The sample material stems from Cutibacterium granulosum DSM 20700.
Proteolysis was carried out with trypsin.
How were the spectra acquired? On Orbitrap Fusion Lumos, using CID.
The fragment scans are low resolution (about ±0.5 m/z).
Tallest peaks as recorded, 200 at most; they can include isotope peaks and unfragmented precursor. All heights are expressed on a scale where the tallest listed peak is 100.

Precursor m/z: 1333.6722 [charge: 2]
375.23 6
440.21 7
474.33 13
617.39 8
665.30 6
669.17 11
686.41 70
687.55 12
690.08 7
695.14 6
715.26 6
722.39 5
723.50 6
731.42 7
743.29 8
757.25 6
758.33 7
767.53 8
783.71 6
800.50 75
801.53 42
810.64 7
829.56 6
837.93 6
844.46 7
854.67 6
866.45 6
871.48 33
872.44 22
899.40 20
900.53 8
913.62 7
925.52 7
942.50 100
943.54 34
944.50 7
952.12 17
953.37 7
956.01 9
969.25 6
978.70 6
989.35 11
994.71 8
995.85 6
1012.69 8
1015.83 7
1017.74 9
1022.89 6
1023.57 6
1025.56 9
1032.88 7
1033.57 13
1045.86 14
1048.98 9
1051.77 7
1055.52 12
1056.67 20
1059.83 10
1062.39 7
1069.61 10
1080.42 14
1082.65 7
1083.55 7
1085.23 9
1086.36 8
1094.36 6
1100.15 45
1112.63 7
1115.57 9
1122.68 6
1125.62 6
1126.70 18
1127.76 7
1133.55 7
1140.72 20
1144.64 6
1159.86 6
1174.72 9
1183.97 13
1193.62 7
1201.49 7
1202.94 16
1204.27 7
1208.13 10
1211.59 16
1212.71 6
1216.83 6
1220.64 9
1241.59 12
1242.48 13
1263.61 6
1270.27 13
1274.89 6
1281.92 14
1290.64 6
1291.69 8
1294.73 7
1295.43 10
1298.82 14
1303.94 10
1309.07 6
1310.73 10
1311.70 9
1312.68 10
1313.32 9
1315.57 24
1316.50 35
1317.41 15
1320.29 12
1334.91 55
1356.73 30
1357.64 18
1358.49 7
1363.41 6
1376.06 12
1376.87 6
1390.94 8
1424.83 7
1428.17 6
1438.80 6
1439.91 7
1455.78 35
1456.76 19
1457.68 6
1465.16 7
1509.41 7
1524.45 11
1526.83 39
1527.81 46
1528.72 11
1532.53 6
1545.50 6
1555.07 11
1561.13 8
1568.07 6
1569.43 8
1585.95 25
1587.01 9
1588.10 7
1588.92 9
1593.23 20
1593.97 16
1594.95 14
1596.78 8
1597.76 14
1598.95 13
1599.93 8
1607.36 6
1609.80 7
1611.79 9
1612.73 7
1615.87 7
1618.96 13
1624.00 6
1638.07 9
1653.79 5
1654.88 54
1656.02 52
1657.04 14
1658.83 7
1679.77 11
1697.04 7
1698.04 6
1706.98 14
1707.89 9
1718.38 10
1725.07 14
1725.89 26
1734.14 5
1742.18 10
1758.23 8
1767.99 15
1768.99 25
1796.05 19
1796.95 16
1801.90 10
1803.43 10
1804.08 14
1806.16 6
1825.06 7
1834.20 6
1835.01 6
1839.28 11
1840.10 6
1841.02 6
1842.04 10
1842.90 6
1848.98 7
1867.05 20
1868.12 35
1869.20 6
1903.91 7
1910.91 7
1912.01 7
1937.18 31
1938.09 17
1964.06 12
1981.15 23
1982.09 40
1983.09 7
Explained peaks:
375.23  y3
474.33  y4
686.41  y6
687.55  y6 iso1
800.50  y7
801.53  y7 iso1
871.48  y8
872.44  y8 iso1
899.40  b10
900.53  b10 iso1
925.52  y9-NH3
942.50  y9
943.54  y9 iso1
1012.69  b11
1055.52  y10
1069.61  b12
1112.63  a13
1122.68  b13-H2O
1126.70  y11
1127.76  y11 iso1
1140.72  b13
1193.62  b14-H2O
1211.59  b14
1212.71  b14 iso1
1241.59  y12
1310.73  b15
1311.70  b15 iso1
1356.73  y13
1357.64  y13 iso1
1438.80  y14-NH3
1455.78  y14
1456.76  y14 iso1
1526.83  y15
1527.81  y15 iso1
1597.76  y16
1598.95  y16 iso1
1611.79  b18
1612.73  b18 iso1
1654.88  y17
1656.02  y17 iso1
1706.98  b19-H2O
1707.89  b19-H2O iso1
1725.07  b19
1767.99  y18
1796.05  b20
1796.95  b20 iso1
1848.98  b21-H2O
1867.05  b21
1964.06  b22-NH3
1981.15  b22
Best candidate: GLAVVSDDAALGAAVDDAIAANPDVAER - secure
Formula: C112H184N32O43; Error: +3.9 ppm; Explained intensity: 42%; Bonds covered: 15 of 27; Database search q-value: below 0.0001; Measured neutral mass: 2665.330 Da